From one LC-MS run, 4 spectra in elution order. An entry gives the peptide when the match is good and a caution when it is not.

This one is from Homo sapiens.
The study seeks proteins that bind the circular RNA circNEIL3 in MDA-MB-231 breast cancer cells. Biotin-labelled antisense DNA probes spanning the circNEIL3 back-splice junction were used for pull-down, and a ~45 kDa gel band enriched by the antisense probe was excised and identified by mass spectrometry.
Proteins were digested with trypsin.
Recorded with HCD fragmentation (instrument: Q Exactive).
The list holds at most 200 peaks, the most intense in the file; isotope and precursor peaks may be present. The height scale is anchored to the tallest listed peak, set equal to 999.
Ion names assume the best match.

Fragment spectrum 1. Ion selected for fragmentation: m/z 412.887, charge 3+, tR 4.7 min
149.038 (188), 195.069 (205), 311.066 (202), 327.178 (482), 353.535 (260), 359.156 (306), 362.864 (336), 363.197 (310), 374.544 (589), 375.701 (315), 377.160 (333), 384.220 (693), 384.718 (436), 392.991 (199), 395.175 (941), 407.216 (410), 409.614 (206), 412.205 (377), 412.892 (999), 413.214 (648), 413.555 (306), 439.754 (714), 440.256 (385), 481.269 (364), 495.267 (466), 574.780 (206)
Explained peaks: 327.18 b5^2, 359.16 y3, 375.70 b6^2, 407.22 precursor-NH3^3, 439.75 b7^2, 440.26 b7^2+i
Best match: RRPENPKPQD [65%]
Observed mass: 1235.639 Da

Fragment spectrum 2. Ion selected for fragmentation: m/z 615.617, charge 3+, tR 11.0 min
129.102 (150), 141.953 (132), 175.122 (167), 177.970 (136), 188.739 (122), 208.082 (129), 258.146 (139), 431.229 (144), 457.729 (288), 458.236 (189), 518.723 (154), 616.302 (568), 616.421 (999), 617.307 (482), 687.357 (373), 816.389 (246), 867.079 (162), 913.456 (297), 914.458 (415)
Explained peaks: 175.12 y1, 258.15 b2, 431.23 y3, 687.36 y6, 816.39 y7, 913.46 y8
Best match: EKNEGSESAPEGQAQQR [90%]
Mods: none | Observed mass: 1843.829 Da | Specificity: one end was not made by the enzyme

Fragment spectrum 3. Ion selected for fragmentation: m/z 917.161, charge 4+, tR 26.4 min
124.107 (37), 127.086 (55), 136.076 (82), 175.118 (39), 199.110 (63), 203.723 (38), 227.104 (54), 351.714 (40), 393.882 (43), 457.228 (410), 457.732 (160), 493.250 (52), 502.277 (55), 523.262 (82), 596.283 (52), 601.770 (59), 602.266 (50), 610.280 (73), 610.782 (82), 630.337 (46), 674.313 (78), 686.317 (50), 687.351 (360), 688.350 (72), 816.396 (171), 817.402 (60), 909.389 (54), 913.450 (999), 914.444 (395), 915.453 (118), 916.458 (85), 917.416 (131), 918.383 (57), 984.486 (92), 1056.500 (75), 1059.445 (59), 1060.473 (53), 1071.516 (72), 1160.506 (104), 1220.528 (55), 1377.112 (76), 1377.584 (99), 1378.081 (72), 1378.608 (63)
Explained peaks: 127.09 a2, 136.08 immonium Y, 175.12 y1, 199.11 PE-CO internal, 227.10 PE internal, 457.23 y8^2, 457.73 y8^2+i, 502.28 y4, 523.26 b5, 601.77 b10-NH3^2, 602.27 b10-NH3^2+i, 610.28 b10^2, 610.78 b10^2+i, 630.34 y5, 674.31 b11^2, 686.32 b6, 687.35 y6, 688.35 y6+i, 816.40 y7, 817.40 y7+i, 913.45 y8, 984.49 y9, 1056.50 b9, 1071.52 y10, 1377.11 b25^2
Best match: GPPRN[+0.9840]YQQNYQNSESGEKNEGSESAPEGQAQQR [80%]
Observed mass: 3664.615 Da

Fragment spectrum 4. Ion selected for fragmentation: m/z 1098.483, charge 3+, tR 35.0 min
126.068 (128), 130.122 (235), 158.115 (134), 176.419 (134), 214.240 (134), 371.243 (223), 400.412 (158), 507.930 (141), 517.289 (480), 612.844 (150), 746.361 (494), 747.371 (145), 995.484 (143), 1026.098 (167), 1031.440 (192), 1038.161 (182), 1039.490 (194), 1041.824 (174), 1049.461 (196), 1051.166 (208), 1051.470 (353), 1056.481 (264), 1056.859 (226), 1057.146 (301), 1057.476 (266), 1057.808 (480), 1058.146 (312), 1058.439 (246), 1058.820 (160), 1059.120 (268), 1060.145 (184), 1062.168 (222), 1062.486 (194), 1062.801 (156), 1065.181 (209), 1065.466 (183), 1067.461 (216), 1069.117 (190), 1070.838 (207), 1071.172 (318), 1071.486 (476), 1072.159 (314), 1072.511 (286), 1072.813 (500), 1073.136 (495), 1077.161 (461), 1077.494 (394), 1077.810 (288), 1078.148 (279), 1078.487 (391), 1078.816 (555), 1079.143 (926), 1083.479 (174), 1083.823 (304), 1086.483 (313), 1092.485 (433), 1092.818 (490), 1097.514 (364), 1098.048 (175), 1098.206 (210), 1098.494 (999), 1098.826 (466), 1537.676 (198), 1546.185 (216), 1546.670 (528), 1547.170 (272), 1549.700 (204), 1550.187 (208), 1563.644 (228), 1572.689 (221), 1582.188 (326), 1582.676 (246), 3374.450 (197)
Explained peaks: 1067.46 b12, 1072.51 y11-H2O, 1092.49 precursor-H2O^3, 1092.82 precursor-H2O^3+i, 1546.19 y33-NH3^2
Best match: GQHSSGSGQSPGHGQRGSGSGQ[+0.9840]SPSSGQHGTGFGR [10%]; alternatively GQHSSGSGQSPGHGQ[+0.9840]RGSGSGQSPSSGQHGTGFGR [10%]; alternatively GQHSSGSGQSPGHGQRGSGSGQSPSSGQ[+0.9840]HGTGFGR [10%]; alternatively GQ[+0.9840]HSSGSGQSPGHGQRGSGSGQSPSSGQHGTGFGR [10%]
Observed mass: 3292.427 Da